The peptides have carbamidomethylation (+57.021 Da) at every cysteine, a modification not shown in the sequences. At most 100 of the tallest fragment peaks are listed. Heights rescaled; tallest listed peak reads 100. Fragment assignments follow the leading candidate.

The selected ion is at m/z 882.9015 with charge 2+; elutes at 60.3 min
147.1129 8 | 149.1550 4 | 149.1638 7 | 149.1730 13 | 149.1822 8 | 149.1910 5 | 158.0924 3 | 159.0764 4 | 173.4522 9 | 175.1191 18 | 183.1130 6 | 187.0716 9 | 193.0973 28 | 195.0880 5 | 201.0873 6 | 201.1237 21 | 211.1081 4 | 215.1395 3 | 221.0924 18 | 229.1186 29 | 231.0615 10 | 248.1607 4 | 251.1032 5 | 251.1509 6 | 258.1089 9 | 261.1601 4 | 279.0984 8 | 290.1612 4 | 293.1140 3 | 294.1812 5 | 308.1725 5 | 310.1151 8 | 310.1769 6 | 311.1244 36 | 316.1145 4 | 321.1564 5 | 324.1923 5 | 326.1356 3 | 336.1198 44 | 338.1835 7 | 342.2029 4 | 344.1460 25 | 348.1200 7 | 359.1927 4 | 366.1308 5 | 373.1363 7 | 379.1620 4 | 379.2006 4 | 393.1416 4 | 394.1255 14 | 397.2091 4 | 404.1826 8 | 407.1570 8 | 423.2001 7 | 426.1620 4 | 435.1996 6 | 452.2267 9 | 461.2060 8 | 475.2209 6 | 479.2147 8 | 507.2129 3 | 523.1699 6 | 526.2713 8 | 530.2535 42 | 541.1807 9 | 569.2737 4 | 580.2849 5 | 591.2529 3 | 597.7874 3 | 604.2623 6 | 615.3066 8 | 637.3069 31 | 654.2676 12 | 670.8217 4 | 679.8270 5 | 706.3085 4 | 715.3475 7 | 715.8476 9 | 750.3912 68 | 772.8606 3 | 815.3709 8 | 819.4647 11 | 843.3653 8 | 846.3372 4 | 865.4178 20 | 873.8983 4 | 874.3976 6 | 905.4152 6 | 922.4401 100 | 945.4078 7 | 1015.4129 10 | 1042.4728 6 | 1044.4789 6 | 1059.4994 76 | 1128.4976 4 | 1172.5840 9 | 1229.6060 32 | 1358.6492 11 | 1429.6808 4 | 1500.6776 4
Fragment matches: 158.0924 y1-NH3, 159.0764 int DA-CO, 175.1191 y1, 187.0716 int DA, 193.0973 a2, 195.0880 int HG, 201.0873 int AE, 201.1237 int DI-CO, 221.0924 b2, 229.1186 int DI, 251.1032 int YD-CO, 251.1509 int LH, 258.1089 int AEG, 279.0984 int YD, 308.1725 int GLH, 310.1151 int HGD, 316.1145 int DAE, 321.1564 y2-NH3, 336.1198 b3, 338.1835 y2, 373.1363 int DAEG, 379.1620 a4, 407.1570 b4, 423.2001 int LHGD, 435.1996 y3-NH3, 452.2267 y3, 530.2535 y9 2+, 580.2849 y4, 615.3066 y11 2+, 637.3069 y5, 670.8217 y12-H2O 2+, 679.8270 y12 2+, 706.3085 b7, 715.3475 y13 2+, 715.8476 y13 2+ 13C, 750.3912 y6, 772.8606 y14 2+, 815.3709 a8, 843.3653 b8, 865.4178 y7, 873.8983 precursor-H2O 2+, 874.3976 precursor-NH3 2+, 905.4152 y8-NH3, 922.4401 y8, 1015.4129 b10, 1042.4728 y9-NH3, 1059.4994 y9, 1128.4976 b11, 1172.5840 y10, 1229.6060 y11, 1358.6492 y12, 1429.6808 y13
ID: GYDAEGLHGDIGQNYR (near certain, 99%)
Elemental formula: C75H109N23O27
Monoisotopic mass: 1763.7863 Da
Share of listed intensity explained: 70%
Bond coverage: 14 of 15
Source protein: RNA helicase (HMPREF0397_1226, D5RDE1)
Observed mass: 1763.788 Da

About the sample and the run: Sample origin: Fusobacterium nucleatum subsp. nucleatum ATCC 23726. The peptides come from proteins digested with trypsin. Data were collected with HCD fragmentation on Orbitrap Fusion.